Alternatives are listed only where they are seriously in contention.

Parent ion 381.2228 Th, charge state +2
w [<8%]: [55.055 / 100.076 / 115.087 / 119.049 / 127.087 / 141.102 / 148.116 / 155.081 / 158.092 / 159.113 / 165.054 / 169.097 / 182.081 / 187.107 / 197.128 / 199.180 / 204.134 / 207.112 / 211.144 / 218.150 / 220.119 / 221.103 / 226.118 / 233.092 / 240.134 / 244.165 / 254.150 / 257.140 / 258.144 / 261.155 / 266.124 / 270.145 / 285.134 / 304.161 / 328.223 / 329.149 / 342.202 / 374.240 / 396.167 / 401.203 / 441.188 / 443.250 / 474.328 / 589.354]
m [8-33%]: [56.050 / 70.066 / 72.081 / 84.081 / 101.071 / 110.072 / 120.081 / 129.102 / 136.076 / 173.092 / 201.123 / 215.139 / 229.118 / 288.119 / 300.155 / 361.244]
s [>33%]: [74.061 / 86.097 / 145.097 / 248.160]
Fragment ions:
  248.160 y2 +TK
  361.244 y3 +L
  474.328 y4 +I
  589.354 y5 +D
  173.092 b2 +TA
  288.119 b3 +D
  401.203 b4 +I
  129.102 y1-H2O
  155.081 b2-H2O
  74.061 a1
  145.097 a2
  197.128 int. LT-H2O
  201.123 int. DI-CO
  215.139 int. LT
  229.118 int. DI
  300.155 int. ADI
  328.223 int. ILT
  342.202 int. DIL
  443.250 int. DILT
  84.081 Imm-K-NH3
  86.097 Imm-L/I
Candidate sequences: {"TADILTK": "90%"}
Elemental formula: C33H60N8O12; Theoretical neutral mass: 760.4331 Da; Error: -2.7 ppm; Explained intensity: 66%; Cleavages seen: 4 of 6; Protein match: Heat shock protein STI1 (STI1, P15705); Location: 368-374; Species: Saccharomyces cerevisiae; Order not shown by the fragments: T1-A2, T6-K7

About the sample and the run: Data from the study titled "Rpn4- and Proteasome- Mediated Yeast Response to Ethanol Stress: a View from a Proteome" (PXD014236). The analysed material came from Saccharomyces cerevisiae. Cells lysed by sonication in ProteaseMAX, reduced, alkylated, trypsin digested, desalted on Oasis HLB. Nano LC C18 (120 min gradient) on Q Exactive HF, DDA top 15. Sample conditions: medium: YPD. The protease here was trypsin. Instrument = Q Exactive HF.